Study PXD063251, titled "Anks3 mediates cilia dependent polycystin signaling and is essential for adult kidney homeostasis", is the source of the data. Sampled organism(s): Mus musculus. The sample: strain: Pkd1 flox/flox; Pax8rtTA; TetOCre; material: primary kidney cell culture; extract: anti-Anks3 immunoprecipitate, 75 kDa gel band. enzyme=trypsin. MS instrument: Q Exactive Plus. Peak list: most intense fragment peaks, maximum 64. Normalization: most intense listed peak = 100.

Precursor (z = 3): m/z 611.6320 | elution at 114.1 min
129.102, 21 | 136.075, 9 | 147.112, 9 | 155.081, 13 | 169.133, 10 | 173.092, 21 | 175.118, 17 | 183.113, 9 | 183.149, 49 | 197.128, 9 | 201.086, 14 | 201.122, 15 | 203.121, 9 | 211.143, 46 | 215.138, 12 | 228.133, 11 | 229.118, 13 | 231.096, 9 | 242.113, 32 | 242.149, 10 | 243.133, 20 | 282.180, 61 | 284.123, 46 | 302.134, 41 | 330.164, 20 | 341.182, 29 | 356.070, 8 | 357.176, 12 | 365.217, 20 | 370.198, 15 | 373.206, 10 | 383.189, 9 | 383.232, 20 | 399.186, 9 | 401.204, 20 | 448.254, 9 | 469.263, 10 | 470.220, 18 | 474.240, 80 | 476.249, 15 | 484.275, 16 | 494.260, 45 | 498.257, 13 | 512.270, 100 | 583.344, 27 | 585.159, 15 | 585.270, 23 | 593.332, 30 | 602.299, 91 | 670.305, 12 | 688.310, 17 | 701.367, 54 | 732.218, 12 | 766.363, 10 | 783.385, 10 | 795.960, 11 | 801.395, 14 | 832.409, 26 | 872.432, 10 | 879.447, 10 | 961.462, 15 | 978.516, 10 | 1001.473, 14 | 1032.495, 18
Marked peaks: 175.12 y1 +R, 474.24 y4 +GQN, 602.30 y5 +Q, 701.37 y6 +V, 832.41 y7 +M, 1032.50 y9 +AE, 688.31 b6, 801.40 b7 +L, 872.43 b8 +A, 1001.47 b9 +E, 585.27 y5-NH3, 670.31 b6-H2O, 783.39 b7-H2O
Match: TSQEELLAEMVQGQNR 0.99
Monoisotopic mass: 1831.8734 Da | Matched intensity: 27% | Bonds covered: 8 of 15 | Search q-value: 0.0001 | Protein: Zinc finger CCCH domain-containing protein 14 (Zc3h14, Q8BJ05) | Residues: 389-404 | Protein's organism: Mus musculus